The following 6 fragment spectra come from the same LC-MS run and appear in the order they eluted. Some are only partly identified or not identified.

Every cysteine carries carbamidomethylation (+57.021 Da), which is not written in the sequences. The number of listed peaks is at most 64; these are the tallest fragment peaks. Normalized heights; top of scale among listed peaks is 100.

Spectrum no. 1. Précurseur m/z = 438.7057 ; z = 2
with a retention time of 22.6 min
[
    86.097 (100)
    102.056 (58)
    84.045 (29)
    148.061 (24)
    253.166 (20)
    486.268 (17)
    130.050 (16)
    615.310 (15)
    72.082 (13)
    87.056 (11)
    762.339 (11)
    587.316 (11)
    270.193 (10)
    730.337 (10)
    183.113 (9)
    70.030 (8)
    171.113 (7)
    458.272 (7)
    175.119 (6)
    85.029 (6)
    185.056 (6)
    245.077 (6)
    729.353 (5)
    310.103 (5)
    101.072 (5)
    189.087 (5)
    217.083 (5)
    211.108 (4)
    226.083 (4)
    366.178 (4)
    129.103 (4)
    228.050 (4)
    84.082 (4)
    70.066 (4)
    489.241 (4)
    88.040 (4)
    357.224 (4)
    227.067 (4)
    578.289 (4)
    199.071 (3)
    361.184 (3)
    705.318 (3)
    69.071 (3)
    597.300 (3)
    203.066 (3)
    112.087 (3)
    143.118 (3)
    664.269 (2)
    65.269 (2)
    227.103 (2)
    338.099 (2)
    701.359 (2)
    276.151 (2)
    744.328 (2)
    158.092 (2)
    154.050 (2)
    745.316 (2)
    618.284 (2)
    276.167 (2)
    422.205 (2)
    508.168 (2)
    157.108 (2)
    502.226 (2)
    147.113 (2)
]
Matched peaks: 86.097 immonium L/I | 102.056 immonium E | 84.045 immonium E-H2O | 148.061 y1 | 253.166 b2-NH3 | 486.268 b4 | 130.050 y1-H2O | 615.310 b5 | 87.056 immonium N | 587.316 a5 | 270.193 b2 | 458.272 a4 | 245.077 y2-NH3 | 729.353 b6 | 189.087 int. SE-CO | 217.083 int. SE | 357.224 b3 | 199.071 int. SE-H2O | 597.300 b5-H2O | 112.087 immonium R-NH3 | 701.359 a6 | 745.316 y6-H2O | 502.226 int. RSEE
Candidate: LRSEENE
Assignment confidence: 75%
Alternative assignments: anything else (25%)

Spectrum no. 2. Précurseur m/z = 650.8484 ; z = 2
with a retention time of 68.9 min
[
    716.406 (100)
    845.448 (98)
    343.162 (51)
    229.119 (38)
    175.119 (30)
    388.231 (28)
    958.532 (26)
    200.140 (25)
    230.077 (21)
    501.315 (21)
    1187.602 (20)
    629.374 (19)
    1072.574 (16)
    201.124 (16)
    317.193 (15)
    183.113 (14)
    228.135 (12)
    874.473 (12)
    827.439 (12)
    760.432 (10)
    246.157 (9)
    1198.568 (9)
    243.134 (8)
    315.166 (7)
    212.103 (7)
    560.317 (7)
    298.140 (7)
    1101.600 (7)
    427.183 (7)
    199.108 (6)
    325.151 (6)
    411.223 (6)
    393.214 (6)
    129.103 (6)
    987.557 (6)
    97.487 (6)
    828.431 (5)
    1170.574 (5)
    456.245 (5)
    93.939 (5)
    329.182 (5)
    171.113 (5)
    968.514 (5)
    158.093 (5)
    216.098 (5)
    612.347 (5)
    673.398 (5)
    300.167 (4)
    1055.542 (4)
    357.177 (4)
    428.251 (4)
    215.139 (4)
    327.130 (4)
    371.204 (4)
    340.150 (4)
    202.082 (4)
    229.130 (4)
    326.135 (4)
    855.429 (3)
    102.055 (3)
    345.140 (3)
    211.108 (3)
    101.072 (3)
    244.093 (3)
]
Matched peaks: no ion series assigned
Candidate: unassigned

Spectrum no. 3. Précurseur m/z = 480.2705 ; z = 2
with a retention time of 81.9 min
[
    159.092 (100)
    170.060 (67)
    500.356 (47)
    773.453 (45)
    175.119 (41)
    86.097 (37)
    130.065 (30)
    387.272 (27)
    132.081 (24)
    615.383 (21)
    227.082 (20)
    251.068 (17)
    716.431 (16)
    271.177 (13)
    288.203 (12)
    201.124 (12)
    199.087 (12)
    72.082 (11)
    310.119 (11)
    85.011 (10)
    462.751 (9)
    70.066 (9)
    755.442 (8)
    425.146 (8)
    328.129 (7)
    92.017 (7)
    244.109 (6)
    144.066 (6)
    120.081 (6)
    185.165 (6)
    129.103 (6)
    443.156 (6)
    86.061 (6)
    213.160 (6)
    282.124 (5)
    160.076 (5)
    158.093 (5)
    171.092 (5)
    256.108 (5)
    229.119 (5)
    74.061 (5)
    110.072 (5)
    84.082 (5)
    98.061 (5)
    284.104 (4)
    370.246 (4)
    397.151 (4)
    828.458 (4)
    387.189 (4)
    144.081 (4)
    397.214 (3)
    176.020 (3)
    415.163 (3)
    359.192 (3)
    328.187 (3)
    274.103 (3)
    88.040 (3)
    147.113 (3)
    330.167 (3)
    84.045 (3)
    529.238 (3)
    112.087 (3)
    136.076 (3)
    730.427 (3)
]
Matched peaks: no ion series assigned
Candidate: no confident match

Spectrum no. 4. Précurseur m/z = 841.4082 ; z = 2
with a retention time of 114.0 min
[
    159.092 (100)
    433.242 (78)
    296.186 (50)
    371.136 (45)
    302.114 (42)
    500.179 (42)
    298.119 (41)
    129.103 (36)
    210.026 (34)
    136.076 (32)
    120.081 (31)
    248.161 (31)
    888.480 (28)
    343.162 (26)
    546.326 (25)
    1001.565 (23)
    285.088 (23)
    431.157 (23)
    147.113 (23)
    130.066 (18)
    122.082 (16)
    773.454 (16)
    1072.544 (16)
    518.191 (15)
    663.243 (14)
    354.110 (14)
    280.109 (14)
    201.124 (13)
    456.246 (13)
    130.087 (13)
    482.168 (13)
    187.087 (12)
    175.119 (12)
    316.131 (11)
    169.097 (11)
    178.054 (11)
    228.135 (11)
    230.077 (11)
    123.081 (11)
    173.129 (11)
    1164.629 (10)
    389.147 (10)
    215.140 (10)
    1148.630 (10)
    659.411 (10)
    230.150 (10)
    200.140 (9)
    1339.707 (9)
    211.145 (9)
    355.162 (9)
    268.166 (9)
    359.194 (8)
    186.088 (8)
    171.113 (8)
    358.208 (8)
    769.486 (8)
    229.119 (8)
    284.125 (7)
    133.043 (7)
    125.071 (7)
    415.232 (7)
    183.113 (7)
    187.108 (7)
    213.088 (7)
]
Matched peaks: no ion series assigned
Candidate: not identified

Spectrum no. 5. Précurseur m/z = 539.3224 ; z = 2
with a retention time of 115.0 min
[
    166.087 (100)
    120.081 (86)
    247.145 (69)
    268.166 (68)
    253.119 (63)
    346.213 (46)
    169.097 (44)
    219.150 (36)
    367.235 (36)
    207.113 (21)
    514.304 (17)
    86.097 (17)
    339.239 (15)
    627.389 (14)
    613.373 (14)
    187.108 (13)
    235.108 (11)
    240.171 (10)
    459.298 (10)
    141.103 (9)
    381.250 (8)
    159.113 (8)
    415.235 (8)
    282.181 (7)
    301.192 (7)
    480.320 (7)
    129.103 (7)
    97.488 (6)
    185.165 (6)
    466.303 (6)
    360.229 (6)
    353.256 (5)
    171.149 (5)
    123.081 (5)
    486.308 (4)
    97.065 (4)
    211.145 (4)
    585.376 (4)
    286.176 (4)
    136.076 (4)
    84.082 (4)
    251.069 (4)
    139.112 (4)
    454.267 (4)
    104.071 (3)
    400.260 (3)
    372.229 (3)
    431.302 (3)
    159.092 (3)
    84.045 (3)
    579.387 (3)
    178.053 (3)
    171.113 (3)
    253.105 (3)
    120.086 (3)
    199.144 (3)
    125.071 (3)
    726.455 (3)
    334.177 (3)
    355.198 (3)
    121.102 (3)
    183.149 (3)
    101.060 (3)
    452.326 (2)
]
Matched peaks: no ion series assigned
Candidate: unknown

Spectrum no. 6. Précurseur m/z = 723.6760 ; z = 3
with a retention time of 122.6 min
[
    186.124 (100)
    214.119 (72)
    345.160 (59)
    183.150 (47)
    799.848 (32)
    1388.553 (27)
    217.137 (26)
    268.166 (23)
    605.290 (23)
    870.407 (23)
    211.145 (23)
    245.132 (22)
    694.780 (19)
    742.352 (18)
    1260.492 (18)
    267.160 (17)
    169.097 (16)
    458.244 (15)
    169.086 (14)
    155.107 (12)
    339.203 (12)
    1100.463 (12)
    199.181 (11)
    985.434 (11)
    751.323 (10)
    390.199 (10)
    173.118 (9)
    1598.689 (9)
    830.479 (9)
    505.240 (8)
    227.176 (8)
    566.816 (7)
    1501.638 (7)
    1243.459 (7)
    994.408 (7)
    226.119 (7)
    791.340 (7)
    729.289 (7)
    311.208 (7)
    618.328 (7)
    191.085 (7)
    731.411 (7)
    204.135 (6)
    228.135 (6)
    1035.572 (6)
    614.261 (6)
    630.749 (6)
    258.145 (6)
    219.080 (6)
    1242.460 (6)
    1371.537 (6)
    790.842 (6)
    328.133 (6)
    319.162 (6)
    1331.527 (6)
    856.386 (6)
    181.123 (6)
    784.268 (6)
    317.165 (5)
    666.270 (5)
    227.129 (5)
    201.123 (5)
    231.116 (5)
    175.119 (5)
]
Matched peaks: 186.124 a2 | 214.119 b2 | 183.150 int. LP-CO | 1388.553 y13 | 605.290 y5 | 870.407 y8 | 211.145 int. LP | 694.780 y13^2 | 742.352 y6 | 1260.492 y11 | 1100.463 y10 | 199.181 int. IL-CO | 985.434 y9 | 390.199 y3 | 227.176 int. IL | 1243.459 y11-NH3 | 630.749 y11^2 | 258.145 y2-H2O | 1371.537 y13-NH3 | 1331.527 y12 | 666.270 y12^2
Candidate: NVILLPMGACDDGAHSQNEK
Assignment confidence: 99%
PTMs: only the fixed ones

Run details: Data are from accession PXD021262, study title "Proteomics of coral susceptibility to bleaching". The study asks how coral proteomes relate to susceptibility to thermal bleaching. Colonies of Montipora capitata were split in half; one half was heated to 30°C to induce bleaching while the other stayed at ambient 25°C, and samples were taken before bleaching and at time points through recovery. Conditions of this sample: organism: Montipora capitata; material: coral tissue and skeletal matrix. For digestion, trypsin was used. The instrument in this experiment was Q Exactive; ions were fragmented by HCD.